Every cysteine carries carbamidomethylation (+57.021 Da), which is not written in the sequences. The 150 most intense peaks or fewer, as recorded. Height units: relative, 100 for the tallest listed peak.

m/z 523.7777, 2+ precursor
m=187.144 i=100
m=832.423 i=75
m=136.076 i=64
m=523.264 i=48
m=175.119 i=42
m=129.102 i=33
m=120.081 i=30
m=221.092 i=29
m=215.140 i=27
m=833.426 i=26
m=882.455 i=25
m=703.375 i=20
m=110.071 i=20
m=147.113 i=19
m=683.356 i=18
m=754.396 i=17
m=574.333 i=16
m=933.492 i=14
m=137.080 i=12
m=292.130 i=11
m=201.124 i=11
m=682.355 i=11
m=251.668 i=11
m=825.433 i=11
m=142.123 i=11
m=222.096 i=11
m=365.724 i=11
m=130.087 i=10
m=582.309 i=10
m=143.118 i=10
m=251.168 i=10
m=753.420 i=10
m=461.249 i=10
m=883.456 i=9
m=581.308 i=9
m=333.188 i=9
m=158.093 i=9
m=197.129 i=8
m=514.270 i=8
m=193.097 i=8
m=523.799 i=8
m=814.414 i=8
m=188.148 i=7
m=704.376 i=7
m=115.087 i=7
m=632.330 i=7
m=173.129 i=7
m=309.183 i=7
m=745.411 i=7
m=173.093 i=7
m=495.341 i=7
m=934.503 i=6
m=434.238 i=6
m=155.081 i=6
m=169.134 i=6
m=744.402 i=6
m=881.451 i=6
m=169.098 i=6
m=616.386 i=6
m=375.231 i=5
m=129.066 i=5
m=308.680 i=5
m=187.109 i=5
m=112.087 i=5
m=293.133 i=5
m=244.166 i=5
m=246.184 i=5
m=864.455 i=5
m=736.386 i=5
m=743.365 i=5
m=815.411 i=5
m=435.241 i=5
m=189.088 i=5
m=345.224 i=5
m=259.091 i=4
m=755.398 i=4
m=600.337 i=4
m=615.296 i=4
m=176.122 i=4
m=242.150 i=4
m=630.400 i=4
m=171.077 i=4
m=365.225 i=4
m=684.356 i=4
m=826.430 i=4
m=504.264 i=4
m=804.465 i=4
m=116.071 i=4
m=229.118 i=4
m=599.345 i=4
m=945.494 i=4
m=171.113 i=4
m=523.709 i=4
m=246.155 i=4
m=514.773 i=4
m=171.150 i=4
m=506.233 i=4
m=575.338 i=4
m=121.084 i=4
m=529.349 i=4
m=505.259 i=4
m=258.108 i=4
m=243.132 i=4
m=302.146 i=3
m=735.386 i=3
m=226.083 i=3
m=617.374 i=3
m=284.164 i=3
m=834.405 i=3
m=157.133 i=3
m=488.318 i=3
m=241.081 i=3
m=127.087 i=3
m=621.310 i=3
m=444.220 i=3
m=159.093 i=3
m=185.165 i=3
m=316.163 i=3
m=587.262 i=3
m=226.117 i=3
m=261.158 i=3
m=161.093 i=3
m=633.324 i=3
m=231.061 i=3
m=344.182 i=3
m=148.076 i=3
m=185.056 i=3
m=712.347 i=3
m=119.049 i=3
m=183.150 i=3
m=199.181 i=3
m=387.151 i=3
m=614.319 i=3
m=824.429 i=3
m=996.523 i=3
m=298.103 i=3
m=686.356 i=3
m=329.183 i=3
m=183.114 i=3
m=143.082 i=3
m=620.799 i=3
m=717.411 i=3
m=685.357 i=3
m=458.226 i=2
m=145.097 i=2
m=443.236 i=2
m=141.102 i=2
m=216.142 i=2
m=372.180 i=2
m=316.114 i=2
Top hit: TLEELQSAR - 0.99
Modified residues: none | Monoisotopic mass: 1045.5404 Da | Precursor error: +0.4 ppm | Intensity explained: 32% | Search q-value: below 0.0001 | Source protein: Dynamin-binding protein (DNMBP, Q6XZF7) | Location: 1146-1154 | Protein's organism: Homo sapiens
What each peak is: [(187.144, "a2"), (832.423, "y7"), (175.119, "y1"), (215.140, "b2"), (833.426, "y7 isotope"), (703.375, "y6"), (574.333, "y5"), (461.249, "y4"), (333.188, "y3"), (158.093, "y1-NH3"), (197.129, "b2-H2O"), (814.414, "y7-H2O"), (188.148, "a2 isotope"), (704.376, "y6 isotope"), (112.087, "immonium R-NH3"), (815.411, "y7-H2O isotope"), (176.122, "y1 isotope"), (945.494, "y8"), (246.155, "y2"), (575.338, "y5 isotope"), (444.220, "y4-NH3"), (316.163, "y3-NH3"), (344.182, "b3"), (686.356, "y6-NH3"), (329.183, "int(LQS)"), (458.226, "int(ELQS)"), (443.236, "y4-H2O"), (216.142, "b2 isotope"), (372.180, "int(LEE)")]

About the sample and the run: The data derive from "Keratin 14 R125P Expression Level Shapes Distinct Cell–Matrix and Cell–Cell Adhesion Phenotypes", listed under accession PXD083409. Origin (species): Homo sapiens. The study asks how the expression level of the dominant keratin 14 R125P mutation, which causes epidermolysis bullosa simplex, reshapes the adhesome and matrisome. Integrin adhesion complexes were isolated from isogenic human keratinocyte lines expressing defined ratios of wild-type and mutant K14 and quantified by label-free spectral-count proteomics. The sample: material: integrin adhesion complexes from keratinocytes; time: 72 h culture; extract: DTBP-crosslinked integrin adhesion complex isolation, in-gel trypsin digestion. Peptides were produced with trypsin as the protease. Instrument = Q Exactive HF.